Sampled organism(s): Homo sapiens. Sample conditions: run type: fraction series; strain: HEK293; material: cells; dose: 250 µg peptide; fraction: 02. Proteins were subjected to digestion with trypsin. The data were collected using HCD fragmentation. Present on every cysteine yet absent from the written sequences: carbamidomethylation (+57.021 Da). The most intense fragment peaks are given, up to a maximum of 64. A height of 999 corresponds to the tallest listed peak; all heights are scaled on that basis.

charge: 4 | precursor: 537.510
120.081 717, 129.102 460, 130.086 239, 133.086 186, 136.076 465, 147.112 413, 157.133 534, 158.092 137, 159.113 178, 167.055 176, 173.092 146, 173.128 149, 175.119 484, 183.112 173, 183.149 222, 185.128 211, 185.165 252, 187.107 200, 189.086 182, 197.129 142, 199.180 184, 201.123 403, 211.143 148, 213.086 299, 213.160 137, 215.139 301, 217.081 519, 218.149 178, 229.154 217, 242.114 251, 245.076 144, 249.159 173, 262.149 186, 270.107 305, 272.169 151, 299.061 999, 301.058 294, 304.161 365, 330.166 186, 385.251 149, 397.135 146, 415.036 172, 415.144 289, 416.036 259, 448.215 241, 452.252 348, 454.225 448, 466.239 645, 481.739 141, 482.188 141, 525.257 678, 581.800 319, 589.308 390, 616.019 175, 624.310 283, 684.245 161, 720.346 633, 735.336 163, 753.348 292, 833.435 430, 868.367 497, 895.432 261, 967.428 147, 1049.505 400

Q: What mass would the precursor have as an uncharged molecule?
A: That works out to 2146.011 Da: (m/z − 1.00728) × 4.

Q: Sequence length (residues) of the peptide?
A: It has 20 residues.

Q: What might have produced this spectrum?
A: AIGTEPDSDVLSEIMHSFAK
Confidence in the match: confident, 99%

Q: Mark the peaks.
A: 120.081 immonium F, 129.102 y1-H2O, 130.086 y1-NH3, 147.112 y1, 157.133 a2, 183.112 y3^2, 185.128 b2, 185.165 int(VL-CO), 189.086 int(SE-CO), 201.123 y2-NH3, 213.086 int(PD), 213.160 int(VL), 217.081 int(SE), 218.149 y2, 330.166 int(LSE), 415.144 int(PDSD), 452.252 y4, 454.225 b5-H2O, 481.739 y8^2, 525.257 y9^2, 581.800 y10^2, 589.308 y5, 720.346 y6, 753.348 b8-H2O, 833.435 y7, 868.367 b9-H2O, 967.428 b10-H2O, 1049.505 y9

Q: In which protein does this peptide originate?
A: Importin-5 (IPO5, O00410), residues 756 to 775.

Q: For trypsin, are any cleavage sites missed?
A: No site was missed.

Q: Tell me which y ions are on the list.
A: y1, y2, y3, y4, y5, y6, y7, y8, y9 and y10.